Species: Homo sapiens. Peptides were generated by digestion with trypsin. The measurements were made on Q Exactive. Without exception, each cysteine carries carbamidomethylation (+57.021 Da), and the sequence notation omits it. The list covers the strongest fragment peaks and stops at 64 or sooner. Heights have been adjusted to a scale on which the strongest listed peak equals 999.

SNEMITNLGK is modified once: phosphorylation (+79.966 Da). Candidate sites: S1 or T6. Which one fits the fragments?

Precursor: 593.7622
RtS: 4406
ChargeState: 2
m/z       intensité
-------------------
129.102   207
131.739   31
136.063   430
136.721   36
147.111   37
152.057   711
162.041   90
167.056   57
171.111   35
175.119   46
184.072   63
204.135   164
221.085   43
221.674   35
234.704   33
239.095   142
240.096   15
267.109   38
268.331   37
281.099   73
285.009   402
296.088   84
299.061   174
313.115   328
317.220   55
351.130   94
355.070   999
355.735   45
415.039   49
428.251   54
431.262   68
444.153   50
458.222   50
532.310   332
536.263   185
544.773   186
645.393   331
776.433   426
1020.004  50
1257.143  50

Modified at S1: S[Phospho]NEMITNLGK. Judged by y5 at 532.310, y6 at 645.393 and y7 at 776.433, the fit is to S1 and not to T6.

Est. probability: 99%
Fragment matches:
147.111,y1 +K
204.135,y2 +G
317.220,y3 +L
431.262,y4 +N
532.310,y5 +T
645.393,y6 +I
776.433,y7 +M
129.102,y1-H2O
184.072,b2-H3PO4
313.115,b3-H3PO4
444.153,b4-H3PO4
544.773,precursor-H3PO4++